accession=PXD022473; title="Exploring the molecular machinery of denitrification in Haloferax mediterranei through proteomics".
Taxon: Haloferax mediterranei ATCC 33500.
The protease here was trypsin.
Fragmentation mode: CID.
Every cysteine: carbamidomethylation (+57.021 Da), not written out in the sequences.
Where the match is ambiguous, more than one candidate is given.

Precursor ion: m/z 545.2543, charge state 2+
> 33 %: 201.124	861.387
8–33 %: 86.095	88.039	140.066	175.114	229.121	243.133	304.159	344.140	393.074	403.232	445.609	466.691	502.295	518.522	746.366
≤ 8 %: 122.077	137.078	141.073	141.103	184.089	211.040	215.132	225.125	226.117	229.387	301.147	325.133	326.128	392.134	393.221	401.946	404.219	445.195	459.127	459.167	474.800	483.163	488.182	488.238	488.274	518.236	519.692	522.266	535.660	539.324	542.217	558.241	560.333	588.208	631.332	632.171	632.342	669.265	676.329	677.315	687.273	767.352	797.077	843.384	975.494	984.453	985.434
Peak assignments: y1 = 175.11, y2 = 304.16, y3 = 403.23, y4 = 502.30, y5 = 631.33, y6 = 746.37, y7 = 861.39, b2 = 229.12, b3 = 344.14, b4 = 459.17, b5 = 588.21, b6 = 687.27, y4-NH3++ = 243.13, y7-H2O = 843.38, b3-H2O = 326.13, b6-H2O = 669.27, a1 = 88.04, a2 = 201.12, imm(L/I) = 86.10
Likeliest peptide: DIDDEVVER
Est. probability: 99%
Modified residues: none; Elemental formula: C44H72N12O20; Calculated monoisotopic mass: 1088.4986 Da; Intensity explained: 62%; Bond coverage: 7 of 8; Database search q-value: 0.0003